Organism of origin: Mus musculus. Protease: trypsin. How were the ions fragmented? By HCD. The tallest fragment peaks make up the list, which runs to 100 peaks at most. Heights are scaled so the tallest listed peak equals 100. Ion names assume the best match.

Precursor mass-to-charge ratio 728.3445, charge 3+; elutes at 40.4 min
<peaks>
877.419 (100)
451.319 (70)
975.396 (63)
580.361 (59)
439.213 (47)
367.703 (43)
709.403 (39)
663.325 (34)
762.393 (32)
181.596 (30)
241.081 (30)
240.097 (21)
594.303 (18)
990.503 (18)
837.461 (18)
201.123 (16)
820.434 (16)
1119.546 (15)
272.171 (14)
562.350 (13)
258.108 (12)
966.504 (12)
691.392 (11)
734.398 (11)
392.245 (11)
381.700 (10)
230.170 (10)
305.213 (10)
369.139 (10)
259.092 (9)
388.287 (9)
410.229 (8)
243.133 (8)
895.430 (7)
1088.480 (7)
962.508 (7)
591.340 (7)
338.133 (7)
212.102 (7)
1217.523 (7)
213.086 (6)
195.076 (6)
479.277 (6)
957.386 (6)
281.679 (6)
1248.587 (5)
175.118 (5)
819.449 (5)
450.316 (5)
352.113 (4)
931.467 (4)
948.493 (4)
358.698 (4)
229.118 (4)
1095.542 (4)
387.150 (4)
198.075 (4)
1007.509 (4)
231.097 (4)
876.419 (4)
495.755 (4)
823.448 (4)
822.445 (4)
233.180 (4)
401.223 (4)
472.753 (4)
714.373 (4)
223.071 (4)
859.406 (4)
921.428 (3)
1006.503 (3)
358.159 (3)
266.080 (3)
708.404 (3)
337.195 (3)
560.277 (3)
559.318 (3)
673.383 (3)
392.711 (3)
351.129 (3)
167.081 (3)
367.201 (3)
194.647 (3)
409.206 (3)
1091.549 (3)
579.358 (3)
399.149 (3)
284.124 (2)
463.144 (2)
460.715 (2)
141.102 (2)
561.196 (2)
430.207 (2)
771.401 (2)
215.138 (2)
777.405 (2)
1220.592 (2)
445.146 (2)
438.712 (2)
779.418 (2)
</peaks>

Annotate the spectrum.
451.319,y1+
580.361,y2+
709.403,y3+
837.461,y4+
966.504,y5+
1095.542,y6+
392.245,b1+
479.277,b2+
594.303,b3+
975.396,b6+
1088.480,b7+
1217.523,b8+
562.350,y2-H2O+
281.679,y2-H2O++
691.392,y3-H2O+
819.449,y4-H2O+
820.434,y4-NH3+
410.229,y4-H2O++
948.493,y5-H2O+
663.325,b4-H3PO4+
762.393,b5-H3PO4+
877.419,b6-H3PO4+
957.386,b6-H2O+
990.503,b7-H3PO4+
1119.546,b8-H3PO4+
1248.587,b9-H3PO4+
201.123,internal-DI-CO
215.138,internal-IE-CO
229.118,internal-DI
231.097,internal-EE-CO
240.097,internal-EQ-H2O
241.081,internal-EE-H2O
243.133,internal-IE
258.108,internal-EQ
259.092,internal-EE
358.159,internal-DIE
369.139,internal-EEQ-H2O
387.150,internal-EEQ
305.213,whole tag

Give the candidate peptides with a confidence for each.
#1 [TMTpro]-SSDS[Phospho]VDIEEQEEK[TMTpro] 99%

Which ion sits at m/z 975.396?
The peak at m/z 975.396 is b6+: the first 6 residues (SSDSVD), charge 1+.

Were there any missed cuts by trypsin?
There are none.